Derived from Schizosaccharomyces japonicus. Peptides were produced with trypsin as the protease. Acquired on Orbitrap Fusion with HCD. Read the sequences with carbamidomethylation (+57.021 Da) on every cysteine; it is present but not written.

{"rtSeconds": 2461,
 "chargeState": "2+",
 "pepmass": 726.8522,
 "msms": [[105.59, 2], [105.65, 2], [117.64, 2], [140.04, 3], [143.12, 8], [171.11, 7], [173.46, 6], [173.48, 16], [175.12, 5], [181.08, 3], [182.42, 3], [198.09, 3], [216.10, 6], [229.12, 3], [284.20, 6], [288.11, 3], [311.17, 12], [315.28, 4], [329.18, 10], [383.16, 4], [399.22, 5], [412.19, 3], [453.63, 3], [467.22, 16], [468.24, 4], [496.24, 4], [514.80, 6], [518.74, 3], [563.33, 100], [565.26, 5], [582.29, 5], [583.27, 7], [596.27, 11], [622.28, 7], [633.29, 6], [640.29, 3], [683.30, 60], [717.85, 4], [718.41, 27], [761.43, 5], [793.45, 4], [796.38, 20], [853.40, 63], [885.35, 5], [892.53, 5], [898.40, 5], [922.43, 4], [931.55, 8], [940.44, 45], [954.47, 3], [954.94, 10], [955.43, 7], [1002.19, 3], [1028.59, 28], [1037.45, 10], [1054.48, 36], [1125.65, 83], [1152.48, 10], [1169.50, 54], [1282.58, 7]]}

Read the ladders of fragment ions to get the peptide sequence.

For the precursor at m/z 726.8522 in charge state 2+, the neutral mass is 1451.690 Da.

Stepping through the y ions from the C-terminus, beginning from water plus a proton (19.018):
y1 175.12: +156.10 = R
y3 467.22: +292.10 = a mass that would fit E + Y
y4 596.27: +129.05 = E
y5 683.30: +87.03 = S
y6 796.38: +113.08 = L/I
y7 853.40: +57.02 = G
y8 940.44: +87.04 = S
y9 1054.48: +114.04 = N
y10 1169.50: +115.02 = D
y11 1282.58: +113.08 = L/I
Gap between the last y ion and the whole peptide (MH+): 170.12 = a mass that would fit A + V, or G + L/I

For the b series, read from the N-terminus and start from a proton (1.007):
b2 171.11: +170.10 = a mass that would fit A + V, or G + L/I
b3 284.20: +113.09 = L/I
b4 399.22: +115.02 = D

Combined: [170.10 Da]LDNSGLSE[292.10 Da]R. These steps give only the mass of each gap. Leu and Ile weigh the same, so both are written L.

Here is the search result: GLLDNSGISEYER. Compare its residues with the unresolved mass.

170.10 = GL (calculated 170.106)
292.10 = YE (calculated 292.106)
Peptide mass: 1451.689 Da (calculated).

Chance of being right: 99%
Peak annotations:
ion	m/z
a2	143.12
b2	171.11
y1	175.12
internal LD	229.12
b3	284.20
b4	399.22
y3	467.22
b5-NH3	496.24
y9-H2O^2	518.74
b6-H2O	582.29
b6-NH3	583.27
y4	596.27
y11-NH3^2	633.29
b7-NH3	640.29
y5	683.30
y6	796.38
y7	853.40
y8-H2O	922.43
y8	940.44
y9-NH3	1037.45
y9	1054.48
y10-NH3	1152.48
y10	1169.50
y11	1282.58
Probable co-eluting peptide: QSLPPGLVVTEVSK (2+, m/z 727.42): b2 216.10, b3 329.18, y7 761.43, y9 931.55, y10 1028.59, y11 1125.65